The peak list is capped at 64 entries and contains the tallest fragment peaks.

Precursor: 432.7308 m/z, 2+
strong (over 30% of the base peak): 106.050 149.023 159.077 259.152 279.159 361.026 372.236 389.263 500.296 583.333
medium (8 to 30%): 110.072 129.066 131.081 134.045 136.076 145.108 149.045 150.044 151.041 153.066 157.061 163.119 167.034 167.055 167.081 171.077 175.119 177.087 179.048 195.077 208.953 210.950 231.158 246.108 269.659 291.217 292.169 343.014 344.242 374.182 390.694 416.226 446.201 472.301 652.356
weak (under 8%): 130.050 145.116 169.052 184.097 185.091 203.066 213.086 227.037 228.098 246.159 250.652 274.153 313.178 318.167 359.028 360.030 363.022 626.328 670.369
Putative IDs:
#1 [+144.1021]-NLQTSAS (confidence 90%)
Monoisotopic mass: 863.4470 Da; Protein match: Splicing factor, suppressor of white-apricot homolog (SFSWAP, Q12872); Location: 945-951; Neutral mass: 863.447 Da; Order not shown by the fragments: T4-S5
Peak identities: 106.050 y1, 145.108 whole tag, 159.077 y2-H2O, 177.087 y2, 231.158 a1, 246.108 y3-H2O, 259.152 b1, 344.242 a2, 372.236 b2, 472.301 a3, 500.296 b3, 583.333 b4-H2O, 670.369 b5-H2O

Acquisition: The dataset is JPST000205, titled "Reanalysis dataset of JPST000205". Source organism: Homo sapiens. Quantitative proteomics comparing a metastatic clone of the colorectal cancer cell line HCT116 with its non-metastatic parent clone. Samples were iTRAQ 4-plex labelled (metastatic: 116/117. Experimental condition: strain: HCT116; material: cells; health: colorectal cancer; itraq mix: metastatic clone (116, 117) vs non-metastatic parent clone (114, 115). Protease used: trypsin. The instrument in this experiment was LTQ Orbitrap Velos.